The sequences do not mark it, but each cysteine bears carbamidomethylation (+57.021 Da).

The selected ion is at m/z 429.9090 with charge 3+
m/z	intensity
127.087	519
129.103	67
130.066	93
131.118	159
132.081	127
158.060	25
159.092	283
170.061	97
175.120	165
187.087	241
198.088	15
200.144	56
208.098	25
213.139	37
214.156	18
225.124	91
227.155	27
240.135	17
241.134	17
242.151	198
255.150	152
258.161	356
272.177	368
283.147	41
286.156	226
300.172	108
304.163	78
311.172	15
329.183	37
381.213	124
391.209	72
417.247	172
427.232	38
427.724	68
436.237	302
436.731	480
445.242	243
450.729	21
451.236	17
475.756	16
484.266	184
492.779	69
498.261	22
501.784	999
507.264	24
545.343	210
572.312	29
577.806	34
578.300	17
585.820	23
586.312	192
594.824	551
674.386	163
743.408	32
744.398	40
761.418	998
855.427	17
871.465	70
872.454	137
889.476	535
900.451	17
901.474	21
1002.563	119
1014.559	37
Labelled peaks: 175.12 y1, 304.16 y2, 417.25 y3, 545.34 y4, 674.39 y5, 761.42 y6, 381.21 y6^2, 889.48 y7, 445.24 y7^2, 1002.56 y8, 501.78 y8^2, 594.82 y9^2, 286.16 b2, 871.47 b7, 436.24 b7^2, 492.78 b8^2, 329.18 y5-NH3^2, 743.41 y6-H2O, 744.40 y6-NH3, 872.45 y7-NH3, 436.73 y7-NH3^2, 585.82 y9-H2O^2, 586.31 y9-NH3^2, 427.23 b7-H2O^2, 427.72 b7-NH3^2, 484.27 b8-NH3^2, 258.16 a2, 214.16 LQ-CO internal, 242.15 LQ internal, 272.18 WL-CO internal, 300.17 WL internal, 159.09 immonium W
Peptide candidates:
#1 VWLQSEKLER (confidence 0.99)
Modified residues: none
Chemical formula: C58H94N16O17
Error: +5.3 ppm
Bonds covered: 9 of 9
Protein: Endoplasmic reticulum aminopeptidase 1 (ERAP1, Q9NZ08)
Residues: 931-940
Species: Homo sapiens
Measured neutral mass: 1286.705 Da

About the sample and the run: The biological material was derived from Homo sapiens. The proteins had been digested by trypsin. The peptide ions were fragmented by HCD.